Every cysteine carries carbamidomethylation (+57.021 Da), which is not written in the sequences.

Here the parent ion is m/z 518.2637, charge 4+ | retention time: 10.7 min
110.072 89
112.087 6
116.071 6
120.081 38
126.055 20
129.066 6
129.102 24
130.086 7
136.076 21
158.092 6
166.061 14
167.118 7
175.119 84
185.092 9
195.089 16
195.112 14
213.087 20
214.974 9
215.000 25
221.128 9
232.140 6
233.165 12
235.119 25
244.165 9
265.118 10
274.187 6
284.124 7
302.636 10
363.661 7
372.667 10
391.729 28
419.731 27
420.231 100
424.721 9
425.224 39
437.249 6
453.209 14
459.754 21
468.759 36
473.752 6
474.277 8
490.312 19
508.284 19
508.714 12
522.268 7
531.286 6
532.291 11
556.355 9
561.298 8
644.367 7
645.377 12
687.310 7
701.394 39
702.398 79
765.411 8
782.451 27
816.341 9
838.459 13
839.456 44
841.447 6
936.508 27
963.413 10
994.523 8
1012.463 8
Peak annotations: y2 at 244.165, y4 3+ at 167.118, y5 at 556.355, y7 at 782.451, y7 2+ at 391.729, y9 at 994.523, b4 at 474.277, y1-H2O at 129.102, y1-NH3 at 130.086, a2 at 233.165, imm(R-NH3) at 112.087, imm(F) at 120.081
Matches:
1. IFGREDTQEPDPEGRVPK 0.90
Modified residues: none
Molecular formula: C89H140N26O31
Calculated monoisotopic mass: 2069.0178 Da
Precursor error: +3.8 ppm
Bonds covered: 6 of 17
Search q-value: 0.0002
Source protein: Thylakoid lumenal 29 kDa protein, chloroplastic (LOC100831503, I1J1F2)
Residues: 246-263
Species: Brachypodium distachyon

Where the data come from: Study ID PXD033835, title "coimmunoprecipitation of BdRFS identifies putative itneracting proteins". organism=Brachypodium distachyon. Conditions of this sample: material: leaf; health: healthy; extract: co-immunoprecipitation eluate, in-gel trypsin digest. The protease here was trypsin. Fragmentation: HCD; instrument: Q Exactive HF.